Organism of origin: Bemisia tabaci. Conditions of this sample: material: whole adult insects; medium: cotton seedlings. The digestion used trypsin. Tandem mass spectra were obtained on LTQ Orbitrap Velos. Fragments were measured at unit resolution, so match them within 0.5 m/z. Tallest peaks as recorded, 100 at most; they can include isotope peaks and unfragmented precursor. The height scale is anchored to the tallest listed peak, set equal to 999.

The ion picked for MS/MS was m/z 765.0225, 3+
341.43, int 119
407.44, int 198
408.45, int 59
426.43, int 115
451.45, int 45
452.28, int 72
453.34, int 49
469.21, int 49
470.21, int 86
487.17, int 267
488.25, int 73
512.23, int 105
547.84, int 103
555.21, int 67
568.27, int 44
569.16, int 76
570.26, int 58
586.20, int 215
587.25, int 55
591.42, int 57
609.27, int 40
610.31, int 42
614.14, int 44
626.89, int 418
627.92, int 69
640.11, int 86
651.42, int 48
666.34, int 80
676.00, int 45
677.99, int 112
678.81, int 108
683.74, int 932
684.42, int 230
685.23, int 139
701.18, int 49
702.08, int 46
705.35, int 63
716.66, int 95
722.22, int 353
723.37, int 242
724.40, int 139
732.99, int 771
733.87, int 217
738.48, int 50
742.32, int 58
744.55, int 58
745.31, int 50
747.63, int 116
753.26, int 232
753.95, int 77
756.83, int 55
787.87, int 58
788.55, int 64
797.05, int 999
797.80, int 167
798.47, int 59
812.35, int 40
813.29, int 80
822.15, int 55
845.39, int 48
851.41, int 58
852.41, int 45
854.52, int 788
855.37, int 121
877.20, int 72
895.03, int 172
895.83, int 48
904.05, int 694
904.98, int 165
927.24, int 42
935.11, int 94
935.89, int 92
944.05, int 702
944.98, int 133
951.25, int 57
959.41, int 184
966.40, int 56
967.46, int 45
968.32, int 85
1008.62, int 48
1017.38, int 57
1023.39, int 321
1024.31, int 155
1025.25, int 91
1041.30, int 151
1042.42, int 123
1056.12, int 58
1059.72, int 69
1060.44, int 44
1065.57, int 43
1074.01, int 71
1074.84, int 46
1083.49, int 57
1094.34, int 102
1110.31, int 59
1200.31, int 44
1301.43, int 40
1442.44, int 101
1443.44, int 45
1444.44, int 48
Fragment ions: 407.44 [y3]; 609.27 [y5]; 851.41 [y7]; 426.43 [y7^2+]; 966.40 [y8]; 1023.39 [y9]; 1094.34 [y10]; 547.84 [y10^2+]; 626.89 [y12^2+]; 684.42 [y13^2+]; 732.99 [y14^2+]; 797.05 [y15^2+]; 854.52 [y16^2+]; 904.05 [y17^2+]; 968.32 [y18^2+]; 683.74 [y19^3+]; 487.17 [b4]; 586.20 [b5]; 701.18 [b6]; 1041.30 [b9]; 1442.44 [b14]; 944.05 [b18^2+]; 1017.38 [b19^2+]; 705.35 [y6-18]; 895.03 [y17-18^2+]; 469.21 [b4-18]; 470.21 [b4-17]; 568.27 [b5-18]; 569.16 [b5-17]; 812.35 [b7-17]; 935.11 [b18-18^2+]; 512.23 [y9^2+ or b9-18^2+]; 722.22 [y20^3+ or b14^2+]; 408.45 [y3 iso1]; 488.25 [b4 iso1]; 587.25 [b5 iso1]; 1024.31 [y9 iso1]; 1042.42 [b9 iso1]; 1443.44 [b14 iso1]
Candidates, best first:
  (+42.01)-SDNQVDKPDSAAGDKNSDFIK (0.99)
Modified residues: acetylation on the N-terminus
Elemental formula: C95H149N27O39
Calculated monoisotopic mass: 2292.0506 Da
Precursor mass error: -2.1 ppm
Bond coverage: 15 of 20
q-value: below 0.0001
From protein: Small ubiquitin-related modifier (BEMITA_LOCUS8636, A0A9P0AA10)
Residues: 2-22
Species: Bemisia tabaci
Residues the ladder does not order: S1-D2, S10-A11, K15-N16, S17-D18, I20-K21